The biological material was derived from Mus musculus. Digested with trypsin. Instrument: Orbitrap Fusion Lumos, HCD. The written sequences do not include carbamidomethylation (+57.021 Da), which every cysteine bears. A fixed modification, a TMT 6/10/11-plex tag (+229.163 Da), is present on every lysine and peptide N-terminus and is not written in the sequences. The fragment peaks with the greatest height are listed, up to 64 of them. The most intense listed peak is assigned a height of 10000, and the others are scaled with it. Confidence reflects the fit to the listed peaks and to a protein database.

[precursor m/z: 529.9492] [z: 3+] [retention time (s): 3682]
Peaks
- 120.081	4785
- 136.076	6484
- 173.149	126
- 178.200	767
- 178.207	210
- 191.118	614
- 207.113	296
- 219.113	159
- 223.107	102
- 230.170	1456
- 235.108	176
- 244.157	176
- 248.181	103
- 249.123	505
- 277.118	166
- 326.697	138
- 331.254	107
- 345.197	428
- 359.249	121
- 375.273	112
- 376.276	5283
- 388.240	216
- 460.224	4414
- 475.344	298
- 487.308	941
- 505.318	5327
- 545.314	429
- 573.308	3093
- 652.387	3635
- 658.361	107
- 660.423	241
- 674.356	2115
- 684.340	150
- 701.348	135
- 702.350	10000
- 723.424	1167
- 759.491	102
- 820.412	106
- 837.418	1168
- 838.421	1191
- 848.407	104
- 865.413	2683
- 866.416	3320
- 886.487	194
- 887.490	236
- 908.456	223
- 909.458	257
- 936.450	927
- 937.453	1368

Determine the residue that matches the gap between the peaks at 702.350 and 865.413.
The peaks are 163.063 apart, matching tyrosine (Y) with residue mass 163.063.

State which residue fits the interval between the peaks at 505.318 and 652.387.
They sit 147.069 apart, and that matches phenylalanine (F) (residue mass 147.068).

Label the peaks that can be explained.
y1 = 376.276, y2 = 505.318, y3 = 652.387, y3^2 = 326.697, y4 = 723.424, y5 = 886.487, b1 = 345.197, b2 = 460.224, b3 = 573.308, b4 = 702.350, b5 = 865.413, b6 = 936.450, y1-NH3 = 359.249, y2-H2O = 487.308, y2-H2O^2 = 244.157, b4-H2O = 684.340, a3 = 545.314, a4 = 674.356, a5 = 837.418, a6 = 908.456, AF-CO internal = 191.118, YA-CO internal = 207.113, AF internal = 219.113, YA internal = 235.108, FE-CO internal = 249.123, FE internal = 277.118, immonium F = 120.081, immonium Y = 136.076, tag ion = 230.170, a5+i = 838.421, a6+i = 909.458

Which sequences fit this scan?
DDLEYAFEK
Confidence: almost certain

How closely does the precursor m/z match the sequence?
theoretical_mz=529.9484; error=+1.5 ppm.